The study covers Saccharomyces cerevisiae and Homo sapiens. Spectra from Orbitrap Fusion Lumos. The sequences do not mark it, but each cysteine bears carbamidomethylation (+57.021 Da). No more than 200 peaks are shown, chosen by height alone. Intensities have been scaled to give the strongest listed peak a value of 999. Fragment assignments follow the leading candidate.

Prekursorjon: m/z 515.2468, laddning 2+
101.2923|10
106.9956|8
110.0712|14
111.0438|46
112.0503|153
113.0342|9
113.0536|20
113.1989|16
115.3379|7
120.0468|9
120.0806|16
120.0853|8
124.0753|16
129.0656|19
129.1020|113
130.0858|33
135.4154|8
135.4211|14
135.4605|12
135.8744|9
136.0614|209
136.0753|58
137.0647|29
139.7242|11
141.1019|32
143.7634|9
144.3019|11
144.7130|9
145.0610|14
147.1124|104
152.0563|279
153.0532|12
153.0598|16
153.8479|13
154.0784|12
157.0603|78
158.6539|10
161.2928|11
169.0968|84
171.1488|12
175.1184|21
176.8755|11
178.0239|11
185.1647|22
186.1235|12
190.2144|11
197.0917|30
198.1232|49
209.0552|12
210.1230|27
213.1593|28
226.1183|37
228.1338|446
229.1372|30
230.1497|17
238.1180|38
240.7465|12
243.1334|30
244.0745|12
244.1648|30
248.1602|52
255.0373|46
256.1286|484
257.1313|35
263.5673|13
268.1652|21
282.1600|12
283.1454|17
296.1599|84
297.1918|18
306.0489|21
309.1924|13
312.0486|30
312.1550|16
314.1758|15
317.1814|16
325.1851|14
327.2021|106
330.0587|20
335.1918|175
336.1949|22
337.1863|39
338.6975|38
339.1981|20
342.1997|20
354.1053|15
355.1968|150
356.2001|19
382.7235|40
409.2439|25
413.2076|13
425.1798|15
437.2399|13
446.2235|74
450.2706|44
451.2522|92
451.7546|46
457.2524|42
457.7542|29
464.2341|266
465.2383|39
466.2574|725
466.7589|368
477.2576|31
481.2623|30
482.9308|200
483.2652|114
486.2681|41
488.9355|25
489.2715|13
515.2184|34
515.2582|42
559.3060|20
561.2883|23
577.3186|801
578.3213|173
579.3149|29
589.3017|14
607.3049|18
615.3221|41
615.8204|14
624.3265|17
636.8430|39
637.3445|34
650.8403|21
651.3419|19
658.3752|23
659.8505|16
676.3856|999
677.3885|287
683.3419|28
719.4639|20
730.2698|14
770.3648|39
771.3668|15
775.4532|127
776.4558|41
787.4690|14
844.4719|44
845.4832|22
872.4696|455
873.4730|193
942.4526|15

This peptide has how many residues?
9 amino acid residues.

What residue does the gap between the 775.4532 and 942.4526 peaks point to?
The gap amounts to 166.9994; the matching residue is serine (S) with phosphorylation at residue mass 166.9984.

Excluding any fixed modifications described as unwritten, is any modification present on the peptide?
Yes, this peptide has phosphorylation on S2.

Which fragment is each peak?
| m/z | ion |
|---|---|
| 147.1124 | y1 +K |
| 248.1602 | y2 +T |
| 335.1918 | y3 +S |
| 464.2341 | y4 +E |
| 577.3186 | y5 +I |
| 676.3856 | y6 +V |
| 338.6975 | y6++ |
| 775.4532 | y7 +V |
| 942.4526 | y8 +S(ph) |
| 255.0373 | b2 +SS(ph) |
| 354.1053 | b3 +V |
| 129.1020 | y1-H2O |
| 130.0858 | y1-NH3 |
| 230.1497 | y2-H2O |
| 317.1814 | y3-H2O |
| 446.2235 | y4-H2O |
| 559.3060 | y5-H2O |
| 658.3752 | y6-H2O |
| 844.4719 | y8-H3PO4 |
| 157.0603 | b2-H3PO4 |
| 256.1286 | b3-H3PO4 |
| 355.1968 | b4-H3PO4 |
| 466.2574 | prec-H3PO4++ |
| 185.1647 | VI-CO internal |
| 213.1593 | VI internal |
| 243.1334 | IE internal |
| 342.1997 | VIE internal |
| 257.1313 | b3-H3PO4 M+1 |
| 336.1949 | y3 M+1 |
| 339.1981 | y6++ M+1 |
| 356.2001 | b4-H3PO4 M+1 |
| 465.2383 | y4 M+1 |
| 466.7589 | prec-H3PO4++ M+1 |
| 578.3213 | y5 M+1 |
| 579.3149 | y5 M+2 |
| 677.3885 | y6 M+1 |
| 776.4558 | y7 M+1 |
| 845.4832 | y8-H3PO4 M+1 |

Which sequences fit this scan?
SS(ph)VVIESTK
Confidence: 0.90
Next best: S(ph)SVVIESTK [0.10]

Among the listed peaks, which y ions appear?
y1, y2, y3, y4, y5, y6, y7 and y8.

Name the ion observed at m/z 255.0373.
m/z 255.0373 = b2; the first 2 residues (SS), charge 1+.

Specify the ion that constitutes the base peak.
m/z: 676.3856 | Ion: y6 | Description: the last 6 residues (VIESTK), charge 1+